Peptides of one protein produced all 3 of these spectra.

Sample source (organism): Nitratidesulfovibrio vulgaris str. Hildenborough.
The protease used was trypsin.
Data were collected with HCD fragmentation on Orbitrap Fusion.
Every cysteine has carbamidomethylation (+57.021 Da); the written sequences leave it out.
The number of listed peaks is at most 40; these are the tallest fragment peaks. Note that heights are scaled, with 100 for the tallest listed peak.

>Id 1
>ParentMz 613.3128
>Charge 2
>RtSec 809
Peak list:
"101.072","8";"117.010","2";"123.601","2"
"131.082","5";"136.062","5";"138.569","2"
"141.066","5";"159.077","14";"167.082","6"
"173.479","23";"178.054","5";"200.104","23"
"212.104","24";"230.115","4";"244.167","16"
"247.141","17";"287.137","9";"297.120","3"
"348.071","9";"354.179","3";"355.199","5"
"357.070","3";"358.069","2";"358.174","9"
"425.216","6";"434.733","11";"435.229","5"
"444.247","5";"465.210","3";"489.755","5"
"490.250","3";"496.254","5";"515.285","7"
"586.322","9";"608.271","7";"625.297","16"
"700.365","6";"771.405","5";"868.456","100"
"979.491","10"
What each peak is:
- y2, 244.167
- y4, 444.247
- y5, 515.285
- y6, 586.322
- y7, 700.365
- y8, 771.405
- y9, 868.456
- y9^2, 434.733
- b2, 159.077
- b3, 230.115
- b4, 358.174
- y3-H2O, 355.199
- y10-NH3, 979.491
- y10-H2O^2, 489.755
- y10-NH3^2, 490.250
- b2-H2O, 141.066
- b3-H2O, 212.104
- a2, 131.082
- int. AQ, 200.104
- int. SAQ, 287.137
- int. PANA, 354.179
- int. PANAA, 425.216
- int. PANAAA, 496.254
- imm. Q, 101.072
Possible sequences:
#1 ASAQPANAAAEPK, 99%

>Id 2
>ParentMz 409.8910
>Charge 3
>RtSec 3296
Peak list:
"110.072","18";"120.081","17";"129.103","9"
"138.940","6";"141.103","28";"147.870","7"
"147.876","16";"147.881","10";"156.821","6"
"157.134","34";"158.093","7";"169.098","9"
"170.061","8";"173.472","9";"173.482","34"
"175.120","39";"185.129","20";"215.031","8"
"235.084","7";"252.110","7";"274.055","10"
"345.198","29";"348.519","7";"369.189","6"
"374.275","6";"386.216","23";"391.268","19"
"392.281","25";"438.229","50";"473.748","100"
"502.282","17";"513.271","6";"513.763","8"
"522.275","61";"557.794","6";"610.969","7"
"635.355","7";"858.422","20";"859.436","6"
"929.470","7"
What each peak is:
- y1, 175.120
- y3, 386.216
- y5^2, 345.198
- y7^2, 438.229
- y8^2, 473.748
- y9^2, 522.275
- y9^3, 348.519
- y10^2, 557.794
- b2, 185.129
- y1-NH3, 158.093
- y3-NH3, 369.189
- y7-NH3, 858.422
- y8-NH3, 929.470
- y9-H2O^2, 513.271
- y9-NH3^2, 513.763
- a2, 157.134
- int. AP-CO, 141.103
- int. AP, 169.098
- imm. F, 120.081
Possible sequences:
#1 LAPAGEFRPNR, 99%

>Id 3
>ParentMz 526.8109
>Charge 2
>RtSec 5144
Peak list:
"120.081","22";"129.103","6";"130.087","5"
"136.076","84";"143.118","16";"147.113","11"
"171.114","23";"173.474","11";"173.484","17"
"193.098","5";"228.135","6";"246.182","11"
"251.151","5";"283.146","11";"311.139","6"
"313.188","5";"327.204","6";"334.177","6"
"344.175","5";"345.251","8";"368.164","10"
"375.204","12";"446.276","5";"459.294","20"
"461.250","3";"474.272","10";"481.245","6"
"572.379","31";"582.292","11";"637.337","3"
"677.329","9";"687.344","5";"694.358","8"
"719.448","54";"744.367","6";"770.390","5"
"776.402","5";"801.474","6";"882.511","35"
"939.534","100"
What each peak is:
- y1, 147.113
- y2, 246.182
- y3, 345.251
- y4, 459.294
- y5, 572.379
- y6, 719.448
- y7, 882.511
- y8, 939.534
- b2, 171.114
- b3, 334.177
- b4, 481.245
- y1-H2O, 129.103
- y1-NH3, 130.087
- a2, 143.118
- int. LN, 228.135
- int. YF-CO, 283.146
- int. YF, 311.139
- int. NVV, 313.188
- int. LNV, 327.204
- int. GYF, 368.164
- int. FLN, 375.204
- int. FLNV, 474.272
- imm. F, 120.081
- imm. Y, 136.076
Possible sequences:
#1 IGYFLNVVK, 99%

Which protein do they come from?
FG-GAP repeat protein (DVU_3190, Q725K4).

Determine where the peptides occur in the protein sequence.
ASAQPANAAAEPK (151-163), LAPAGEFRPNR (243-253), IGYFLNVVK (304-312).

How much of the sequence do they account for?
33 of 555 residues covered (6%).